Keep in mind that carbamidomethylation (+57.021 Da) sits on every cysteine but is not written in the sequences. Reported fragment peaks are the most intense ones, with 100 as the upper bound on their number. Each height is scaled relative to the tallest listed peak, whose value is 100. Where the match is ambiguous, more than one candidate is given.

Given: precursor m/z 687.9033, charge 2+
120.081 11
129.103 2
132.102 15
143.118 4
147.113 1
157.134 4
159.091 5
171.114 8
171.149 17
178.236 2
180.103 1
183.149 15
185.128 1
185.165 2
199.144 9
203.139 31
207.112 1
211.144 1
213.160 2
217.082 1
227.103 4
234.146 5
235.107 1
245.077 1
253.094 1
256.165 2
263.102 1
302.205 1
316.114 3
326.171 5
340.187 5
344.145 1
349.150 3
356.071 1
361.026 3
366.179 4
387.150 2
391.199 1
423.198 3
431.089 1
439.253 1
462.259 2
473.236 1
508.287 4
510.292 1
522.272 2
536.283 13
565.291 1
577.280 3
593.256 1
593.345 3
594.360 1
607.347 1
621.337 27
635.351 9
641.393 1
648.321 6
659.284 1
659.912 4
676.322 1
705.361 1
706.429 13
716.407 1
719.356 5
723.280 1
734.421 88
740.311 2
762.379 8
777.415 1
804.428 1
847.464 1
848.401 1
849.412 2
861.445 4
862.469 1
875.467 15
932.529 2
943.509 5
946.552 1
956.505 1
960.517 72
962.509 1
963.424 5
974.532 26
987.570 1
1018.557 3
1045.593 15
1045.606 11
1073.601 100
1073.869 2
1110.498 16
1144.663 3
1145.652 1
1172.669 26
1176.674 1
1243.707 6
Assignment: VVGIDHIPELVAL
Chance of being right: 99%
Modifications: none
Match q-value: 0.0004
From protein: Protein-L-isoaspartate O-methyltransferase (LOC113497253, A0A7E5VWP2)
Residues: 106-118
Species: Trichoplusia ni
Peak labels: {"b10": 1073.601, "b7": 734.421, "b9": 960.517, "y2": 203.139, "b6": 621.337, "b11": 1172.669, "a2": 171.149, "y1": 132.102, "int(IP-CO)": 183.149, "a7": 706.429, "a10": 1045.606, "b2": 199.144, "int(GI)": 171.114, "b12": 1243.707, "int(IPE)": 340.187, "int(GI-CO)": 143.118, "int(PE)": 227.103, "int(IDH)": 366.179, "a6": 593.345, "int(GIDH)": 423.198, "b3": 256.165, "int(LV)": 213.160, "int(LV-CO)": 185.165, "int(PELV)": 439.253, "int(PELVA)": 510.292, "y6": 641.393, "b7-H2O": 716.407, "int(DH)": 253.094, "y2-H2O": 185.128, "int(IP)": 211.144, "y11": 1176.674, "y3": 302.205}

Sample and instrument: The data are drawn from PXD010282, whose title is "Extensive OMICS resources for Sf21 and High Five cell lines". Species listed for the study: Spodoptera frugiperda and Trichoplusia ni. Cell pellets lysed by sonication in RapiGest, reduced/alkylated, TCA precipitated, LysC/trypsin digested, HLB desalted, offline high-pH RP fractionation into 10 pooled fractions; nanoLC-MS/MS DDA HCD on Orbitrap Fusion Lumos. Sample conditions: strain: High Five; material: cells; extract: tryptic peptides, high pH reversed-phase prefractionated; method: MaxQuant Andromeda peak list, HCD FTMS. Digestion protease: trypsin. Where isotope peaks gave a fragment's charge, it was converted to its singly charged m/z.